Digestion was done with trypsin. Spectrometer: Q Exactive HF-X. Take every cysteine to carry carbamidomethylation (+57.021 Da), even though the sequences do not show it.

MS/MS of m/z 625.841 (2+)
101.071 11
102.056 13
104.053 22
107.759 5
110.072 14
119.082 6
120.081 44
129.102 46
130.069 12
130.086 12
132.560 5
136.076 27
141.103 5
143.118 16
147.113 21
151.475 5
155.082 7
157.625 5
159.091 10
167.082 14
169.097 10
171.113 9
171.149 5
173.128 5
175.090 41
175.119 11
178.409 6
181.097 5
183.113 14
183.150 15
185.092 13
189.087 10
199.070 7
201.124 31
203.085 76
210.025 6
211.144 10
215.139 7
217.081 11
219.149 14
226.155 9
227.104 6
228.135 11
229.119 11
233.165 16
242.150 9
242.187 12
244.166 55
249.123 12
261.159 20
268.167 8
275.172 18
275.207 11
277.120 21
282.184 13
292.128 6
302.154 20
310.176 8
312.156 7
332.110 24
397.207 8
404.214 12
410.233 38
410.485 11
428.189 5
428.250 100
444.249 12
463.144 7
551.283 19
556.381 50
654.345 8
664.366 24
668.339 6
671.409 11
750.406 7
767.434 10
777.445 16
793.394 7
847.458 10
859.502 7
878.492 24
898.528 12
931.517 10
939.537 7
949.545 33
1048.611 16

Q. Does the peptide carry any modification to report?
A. None to report.

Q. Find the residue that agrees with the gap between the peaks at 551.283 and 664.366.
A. The distance between the peaks is 113.083, which fits the residue mass of leucine or isoleucine (L/I), 113.084.

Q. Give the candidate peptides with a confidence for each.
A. MAVATLLFEGAK (prob. 0.99)

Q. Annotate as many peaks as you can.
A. 203.085 (b2) | 129.102 (y1-H2O) | 120.081 (immonium F) | 175.090 (a2) | 201.124 (y2-NH3) | 664.366 (y6) | 878.492 (y8) | 104.053 (immonium M) | 147.113 (y1) | 302.154 (b3) | 551.283 (y5) | 275.172 (y3) | 777.445 (y7) | 1048.611 (y10) | 102.056 (immonium E) | 130.086 (y1-NH3) | 404.214 (y4) | 931.517 (y9-H2O) | 242.150 (int(AVA))

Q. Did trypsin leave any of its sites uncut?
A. Zero.

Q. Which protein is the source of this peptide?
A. Alkylglycerone-phosphate synthase (DPMN_078124, A0A9D4BQ83, Dreissena polymorpha), residues 404 to 415.

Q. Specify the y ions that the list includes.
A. y1, y3, y4, y5, y6, y7, y8 and y10.

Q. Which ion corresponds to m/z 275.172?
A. m/z 275.172 corresponds to y3, i.e. the last 3 residues (GAK), charge 1+.